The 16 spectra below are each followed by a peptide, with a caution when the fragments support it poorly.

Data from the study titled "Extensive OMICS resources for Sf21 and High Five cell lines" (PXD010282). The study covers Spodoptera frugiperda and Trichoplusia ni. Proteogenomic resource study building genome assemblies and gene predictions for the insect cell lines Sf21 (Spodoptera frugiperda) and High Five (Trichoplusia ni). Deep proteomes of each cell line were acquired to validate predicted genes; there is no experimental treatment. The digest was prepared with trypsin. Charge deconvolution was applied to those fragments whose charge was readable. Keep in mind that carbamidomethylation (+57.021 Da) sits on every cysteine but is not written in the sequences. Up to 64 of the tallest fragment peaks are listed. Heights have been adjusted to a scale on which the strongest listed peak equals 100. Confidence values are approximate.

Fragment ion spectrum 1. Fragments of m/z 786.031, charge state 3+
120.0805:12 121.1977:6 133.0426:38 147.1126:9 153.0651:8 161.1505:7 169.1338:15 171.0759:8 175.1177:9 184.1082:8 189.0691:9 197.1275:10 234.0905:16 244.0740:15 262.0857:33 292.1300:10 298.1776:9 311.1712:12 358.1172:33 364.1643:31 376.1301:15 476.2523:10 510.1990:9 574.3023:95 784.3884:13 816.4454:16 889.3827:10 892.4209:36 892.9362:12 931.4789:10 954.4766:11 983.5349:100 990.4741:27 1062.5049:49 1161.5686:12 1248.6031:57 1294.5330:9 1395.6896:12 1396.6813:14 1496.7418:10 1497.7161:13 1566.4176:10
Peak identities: y1 147.1126, y3 364.1643, y5 574.3023, y7 816.4454, y8 931.4789, y9 1062.5049, y10 1161.5686, y11 1248.6031, y12 1395.6896, y13 1496.7418, y14^2 784.3884, y16^2 892.4209, y18^2 990.4741, b2 262.0857, b3 376.1301, b2-18 244.0740, b3-18 358.1172, a1 133.0426, a2 234.0905, int(PV-28) 169.1338, int(PV) 197.1275, int(PVT) 298.1776, int(NPV) 311.1712, imm. F 120.0805, y12 13C 1396.6813
Top hit: CTNPVTDATFSVMDNKPLCGK isolated at M+1 (confident)
Calculated monoisotopic mass: 2354.0705 Da; Species: Trichoplusia ni; Neutral mass: 2355.071 Da (M+1 peak)

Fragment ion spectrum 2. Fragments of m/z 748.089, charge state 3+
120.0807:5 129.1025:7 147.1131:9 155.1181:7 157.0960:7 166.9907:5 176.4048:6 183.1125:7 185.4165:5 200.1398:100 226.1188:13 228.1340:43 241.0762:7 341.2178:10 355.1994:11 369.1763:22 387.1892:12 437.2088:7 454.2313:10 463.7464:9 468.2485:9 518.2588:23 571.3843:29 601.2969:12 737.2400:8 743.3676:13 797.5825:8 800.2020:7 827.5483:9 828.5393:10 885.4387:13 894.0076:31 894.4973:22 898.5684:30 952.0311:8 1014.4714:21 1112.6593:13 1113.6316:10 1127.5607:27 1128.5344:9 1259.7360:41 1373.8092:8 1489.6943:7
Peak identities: y1 147.1131, y5 571.3843, y8 827.5483, y9 898.5684, y11 1112.6593, y12 1259.7360, y17^2 894.0076, b2 228.1340, b3 341.2178, y1-18 129.1025, a2 200.1398, int(INPE) 454.2313, imm. F 120.0807
Top hit: NIINPESTIFDVAAGKPLTLK isolated at M+1 (probable)
Calculated monoisotopic mass: 2240.2416 Da; Species: Trichoplusia ni; Neutral mass: 2241.245 Da (M+1 peak)

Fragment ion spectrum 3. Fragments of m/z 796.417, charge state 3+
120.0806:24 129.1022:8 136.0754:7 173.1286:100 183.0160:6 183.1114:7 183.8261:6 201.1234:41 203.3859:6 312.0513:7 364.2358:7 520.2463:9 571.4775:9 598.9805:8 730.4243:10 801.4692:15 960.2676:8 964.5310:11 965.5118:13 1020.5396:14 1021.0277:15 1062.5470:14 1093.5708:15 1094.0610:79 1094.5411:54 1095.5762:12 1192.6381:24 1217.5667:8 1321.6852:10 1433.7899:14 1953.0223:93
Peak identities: y6 730.4243, y7 801.4692, y8 964.5310, y9 1093.5708, y10 1192.6381, y12 1433.7899, y17 1953.0223, y18^2 1020.5396, y19^2 1094.0610, b2 201.1234, y1-18 129.1022, b2-18 183.1114, a2 173.1286, int(HLL) 364.2358, int(QVEY) 520.2463, imm. F 120.0806, imm. Y 136.0754
Top hit: TVFSPDGHLLQVEYAQEAVRK (probable)
Calculated monoisotopic mass: 2386.2281 Da; Neutral mass: 2386.229 Da

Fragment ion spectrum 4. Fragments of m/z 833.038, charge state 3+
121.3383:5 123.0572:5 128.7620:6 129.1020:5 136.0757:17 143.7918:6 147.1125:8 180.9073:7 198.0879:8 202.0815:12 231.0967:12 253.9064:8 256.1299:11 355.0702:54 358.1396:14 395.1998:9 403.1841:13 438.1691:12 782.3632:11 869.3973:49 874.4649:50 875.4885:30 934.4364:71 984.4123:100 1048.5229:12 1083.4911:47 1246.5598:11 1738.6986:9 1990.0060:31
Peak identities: y3 395.1998, y6 782.3632, y7 869.3973, y8 984.4123, y9 1083.4911, y10 1246.5598, b4 403.1841, b3-18 256.1299, int(TE) 231.0967, imm. Y 136.0757
Top hit: ATTEVPMEYTQYVN(+0.98)SMQQYGR (probable)
Calculated monoisotopic mass: 2496.0937 Da; Species: Trichoplusia ni; Neutral mass: 2496.092 Da

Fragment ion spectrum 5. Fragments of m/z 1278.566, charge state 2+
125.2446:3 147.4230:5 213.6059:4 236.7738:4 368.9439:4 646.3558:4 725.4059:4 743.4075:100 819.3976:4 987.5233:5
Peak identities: y6 646.3558, y7 743.4075, y7-18 725.4059
Top hit: SFESPDTWEHYPM(+15.99)TSPALGETR isolated at M+2 (possible); SFESPDTW(+15.99)EHYPMTSPALGETR isolated at M+2 (unlikely)
The peaks do not settle the modification site.
Neutral mass: 2555.117 Da (M+2 peak)

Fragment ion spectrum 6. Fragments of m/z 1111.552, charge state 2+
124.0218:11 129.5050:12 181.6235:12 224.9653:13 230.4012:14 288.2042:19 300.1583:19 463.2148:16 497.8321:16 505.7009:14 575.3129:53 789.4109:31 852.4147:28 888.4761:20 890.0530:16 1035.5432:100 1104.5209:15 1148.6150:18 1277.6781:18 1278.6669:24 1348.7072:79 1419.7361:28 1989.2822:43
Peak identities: y2 288.2042, y5 575.3129, y7 789.4109, y8 888.4761, y9 1035.5432, y10 1148.6150, y11 1277.6781, y12 1348.7072, y13 1419.7361
Top hit: LTEEDSQAAEIFVVDTGELR (probable)
Calculated monoisotopic mass: 2221.0750 Da; Species: Trichoplusia ni; Neutral mass: 2221.089 Da

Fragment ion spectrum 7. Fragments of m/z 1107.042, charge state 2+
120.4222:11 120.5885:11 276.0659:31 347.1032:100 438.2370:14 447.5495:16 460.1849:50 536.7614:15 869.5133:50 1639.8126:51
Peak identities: y8 869.5133, b2 276.0659, b3 347.1032, b4 460.1849
Top hit: CDALIFSDEYQPAIQDVVK isolated at M+2 (possible)
Neutral mass: 2212.069 Da (M+2 peak)

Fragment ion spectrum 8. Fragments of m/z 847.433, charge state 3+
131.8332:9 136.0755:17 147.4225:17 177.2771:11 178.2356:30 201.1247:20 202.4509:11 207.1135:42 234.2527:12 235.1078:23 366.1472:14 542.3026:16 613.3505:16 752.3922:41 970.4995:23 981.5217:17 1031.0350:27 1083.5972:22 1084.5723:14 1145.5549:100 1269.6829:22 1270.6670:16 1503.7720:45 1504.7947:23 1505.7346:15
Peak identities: y5 542.3026, y6 613.3505, y9 970.4995, y10 1083.5972, y11 1269.6829, y13 1503.7720, y13^2 752.3922, y19^2 1031.0350, b2 235.1078, b3 366.1472, a2 207.1135, imm. Y 136.0755
Top hit: AYMLTASAVQPHWLTQQAPAQAR isolated at M+1 (probable)
Calculated monoisotopic mass: 2538.2802 Da; Species: Trichoplusia ni; Neutral mass: 2539.277 Da (M+1 peak)

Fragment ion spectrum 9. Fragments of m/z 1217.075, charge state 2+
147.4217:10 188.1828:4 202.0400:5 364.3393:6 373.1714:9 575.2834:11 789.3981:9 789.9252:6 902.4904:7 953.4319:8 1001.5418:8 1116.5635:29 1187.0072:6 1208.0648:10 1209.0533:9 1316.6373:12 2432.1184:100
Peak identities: y5 575.2834, y8 953.4319, b6 789.3981, b7 902.4904, b8 1001.5418, b9 1116.5635, b11 1316.6373, y3-17 373.1714, parent-17^2 1208.0648
Top hit: RFEENILVDEAYTNYGQQDK isolated at M+1 (probable)
Calculated monoisotopic mass: 2431.1292 Da; Species: Trichoplusia ni; Neutral mass: 2432.135 Da (M+1 peak)

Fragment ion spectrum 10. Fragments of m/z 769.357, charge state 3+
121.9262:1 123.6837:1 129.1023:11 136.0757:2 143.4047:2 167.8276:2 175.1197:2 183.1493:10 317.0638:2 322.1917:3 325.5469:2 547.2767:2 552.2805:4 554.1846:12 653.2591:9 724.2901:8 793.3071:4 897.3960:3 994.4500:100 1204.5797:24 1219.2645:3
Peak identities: y1 175.1197, y2 322.1917, y4 552.2805, y7 897.3960, y8 994.4500, y10 1204.5797, b4 554.1846, b5 653.2591, b6 724.2901, b7-18 793.3071, imm. Y 136.0757
Top hit: (+43.01)-EDEHVASYKPIPETDTEFR (probable)
Calculated monoisotopic mass: 2305.0499 Da; Species: Trichoplusia ni; Neutral mass: 2305.049 Da

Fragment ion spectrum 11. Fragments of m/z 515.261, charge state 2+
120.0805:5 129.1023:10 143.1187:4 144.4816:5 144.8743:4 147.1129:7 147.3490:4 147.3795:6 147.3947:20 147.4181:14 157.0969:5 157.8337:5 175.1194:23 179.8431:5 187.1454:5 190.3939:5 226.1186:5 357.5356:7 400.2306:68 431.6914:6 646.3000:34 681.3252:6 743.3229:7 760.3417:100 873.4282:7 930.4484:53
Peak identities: y1 175.1194, y4 400.2306, y6 646.3000, y7 760.3417, y8 873.4282, y9 930.4484, b2 157.0969, y7-17 743.3229, a2 129.1023, int(GPA) 226.1186
Top hit: VGINMN(+0.98)GPAR (confident)
Calculated monoisotopic mass: 1028.5073 Da; Species: Trichoplusia ni; Neutral mass: 1028.507 Da

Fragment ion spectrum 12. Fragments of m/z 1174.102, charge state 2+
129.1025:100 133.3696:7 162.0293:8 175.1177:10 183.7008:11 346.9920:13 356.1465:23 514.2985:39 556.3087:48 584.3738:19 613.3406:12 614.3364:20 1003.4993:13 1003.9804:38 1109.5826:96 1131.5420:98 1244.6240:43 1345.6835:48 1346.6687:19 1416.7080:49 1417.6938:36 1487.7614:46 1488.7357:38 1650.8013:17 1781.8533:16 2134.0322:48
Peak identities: y1 175.1177, y11 1131.5420, y12 1244.6240, y13 1345.6835, y14 1416.7080, y15 1487.7614, y16 1650.8013, y20 2134.0322, int(PEE) 356.1465
Top hit: VLKPEEYAATISSTGLSETHGR isolated at M+1 (probable)
Calculated monoisotopic mass: 2345.1863 Da; Species: Trichoplusia ni; Neutral mass: 2346.189 Da (M+1 peak)

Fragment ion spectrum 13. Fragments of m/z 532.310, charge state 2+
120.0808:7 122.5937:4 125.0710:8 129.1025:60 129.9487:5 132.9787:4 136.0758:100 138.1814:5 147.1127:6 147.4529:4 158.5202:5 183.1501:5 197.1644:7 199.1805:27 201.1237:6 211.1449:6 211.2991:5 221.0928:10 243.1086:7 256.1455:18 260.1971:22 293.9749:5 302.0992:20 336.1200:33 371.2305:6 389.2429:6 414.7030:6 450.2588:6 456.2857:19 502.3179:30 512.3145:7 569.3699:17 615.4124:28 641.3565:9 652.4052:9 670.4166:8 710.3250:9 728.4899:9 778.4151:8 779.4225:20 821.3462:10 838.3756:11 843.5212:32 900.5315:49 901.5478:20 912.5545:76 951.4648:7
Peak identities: y1 147.1127, y2 260.1971, y3 389.2429, y4 502.3179, y5 615.4124, y6 728.4899, y7 843.5212, y8 900.5315, b2 221.0928, b3 336.1200, y1-18 129.1025, y3-18 371.2305, imm. Y 136.0758
Top hit: YGDLIIELK (probable)
Calculated monoisotopic mass: 1062.5961 Da; Species: Trichoplusia ni; Neutral mass: 1062.605 Da

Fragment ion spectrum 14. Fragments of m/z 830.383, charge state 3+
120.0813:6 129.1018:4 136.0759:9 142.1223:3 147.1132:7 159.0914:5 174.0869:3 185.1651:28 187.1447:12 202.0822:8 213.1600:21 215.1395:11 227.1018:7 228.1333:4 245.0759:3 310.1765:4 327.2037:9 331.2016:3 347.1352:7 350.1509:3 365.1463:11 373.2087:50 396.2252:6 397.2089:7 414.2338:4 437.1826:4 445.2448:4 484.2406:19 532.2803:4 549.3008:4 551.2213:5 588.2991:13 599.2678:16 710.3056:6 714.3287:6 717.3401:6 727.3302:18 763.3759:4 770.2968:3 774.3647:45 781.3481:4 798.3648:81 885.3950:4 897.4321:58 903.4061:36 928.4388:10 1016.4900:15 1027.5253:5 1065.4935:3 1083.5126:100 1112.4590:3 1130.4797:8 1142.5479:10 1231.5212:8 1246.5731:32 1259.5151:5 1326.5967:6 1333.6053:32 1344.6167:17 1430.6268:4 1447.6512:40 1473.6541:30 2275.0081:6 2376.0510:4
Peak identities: y1 147.1132, y3 373.2087, y5 588.2991, y6 717.3401, y7 774.3647, y8 903.4061, y9 1016.4900, y14^2 781.3481, y20 2275.0081, y21 2376.0510, b2 215.1395, b9 1027.5253, b10 1142.5479, b12 1344.6167, b13 1473.6541, y1-18 129.1018, y4-17 484.2406, y8-18 885.3950, b12-18 1326.5967, a2 187.1447, imm. F 120.0813
Top hit: ITFNVN(+0.98)HTVDSDELEGESQPEK (possible); ITFN(+0.98)VNHTVDSDELEGESQPEK (possible)
The peaks do not settle the modification site.
Species: Trichoplusia ni; Neutral mass: 2488.127 Da

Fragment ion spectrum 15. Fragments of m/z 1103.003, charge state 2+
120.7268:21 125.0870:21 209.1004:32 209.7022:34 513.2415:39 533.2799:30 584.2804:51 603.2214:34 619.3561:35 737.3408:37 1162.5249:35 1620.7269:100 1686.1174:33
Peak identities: y6 737.3408, y9 1162.5249, y13 1620.7269, b4 513.2415, b5 584.2804, int(HA) 209.1004
Top hit: FEVHAPDFVFYDYNSPEK isolated at M+1 (possible)
Neutral mass: 2203.991 Da (M+1 peak)

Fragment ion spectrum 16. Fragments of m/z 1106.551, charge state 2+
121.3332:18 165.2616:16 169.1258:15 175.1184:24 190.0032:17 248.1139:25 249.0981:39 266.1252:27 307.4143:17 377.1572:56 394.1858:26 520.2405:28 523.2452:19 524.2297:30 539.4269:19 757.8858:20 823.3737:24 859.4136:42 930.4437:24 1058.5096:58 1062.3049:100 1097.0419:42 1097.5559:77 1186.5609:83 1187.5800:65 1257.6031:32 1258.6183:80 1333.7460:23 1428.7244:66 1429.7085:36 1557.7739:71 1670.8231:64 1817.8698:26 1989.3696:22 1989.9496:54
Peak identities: y1 175.1184, y4 520.2405, y7 859.4136, y8 930.4437, y10 1058.5096, y12 1186.5609, y13 1257.6031, b2 266.1252, b3 394.1858, b2-18 248.1139, b2-17 249.0981, b3-17 377.1572, b4-18 523.2452, b4-17 524.2297, b7-17 823.3737, parent-17^2 1097.0419
Top hit: QHQFLEGLAGAGAAPLEESER isolated at M+2 (probable)
Calculated monoisotopic mass: 2209.0764 Da; Species: Trichoplusia ni; Neutral mass: 2211.087 Da (M+2 peak)